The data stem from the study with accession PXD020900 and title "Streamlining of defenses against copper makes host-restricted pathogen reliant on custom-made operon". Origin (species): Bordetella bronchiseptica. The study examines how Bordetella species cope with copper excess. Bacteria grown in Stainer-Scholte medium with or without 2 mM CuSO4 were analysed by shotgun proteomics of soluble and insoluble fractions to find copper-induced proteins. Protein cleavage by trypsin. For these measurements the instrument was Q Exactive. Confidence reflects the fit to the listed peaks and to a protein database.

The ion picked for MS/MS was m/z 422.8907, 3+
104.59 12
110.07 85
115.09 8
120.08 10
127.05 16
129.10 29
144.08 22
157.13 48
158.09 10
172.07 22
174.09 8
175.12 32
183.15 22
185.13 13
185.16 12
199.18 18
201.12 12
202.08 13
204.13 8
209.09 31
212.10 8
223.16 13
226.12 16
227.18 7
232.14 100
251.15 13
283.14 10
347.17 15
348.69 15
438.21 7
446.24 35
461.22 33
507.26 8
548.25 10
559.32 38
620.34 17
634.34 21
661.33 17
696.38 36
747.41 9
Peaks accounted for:
m/z 175.12: y1 +R
m/z 232.14: y2 +G
m/z 347.17: y3 +D
m/z 174.09: y3 2+
m/z 446.24: y4 +V
m/z 559.32: y5 +I
m/z 696.38: y6 +H
m/z 348.69: y6 2+
m/z 172.07: b2 +NG
m/z 158.09: y1-NH3
m/z 144.08: a2
m/z 202.08: internal NS
m/z 223.16: internal HI-CO
m/z 251.15: internal HI
m/z 438.21: internal NSVH
m/z 110.07: H immonium
ID: NGVNSVHIVDGR (confident)
Molecular formula: C52H87N19O18; Monoisotopic mass: 1265.6476 Da; Error: +2.1 ppm; Intensity explained: 54%; Bond coverage: 7 of 11; Neutral mass: 1265.650 Da; Residues whose order the peaks leave open: N1-G2, V3-V6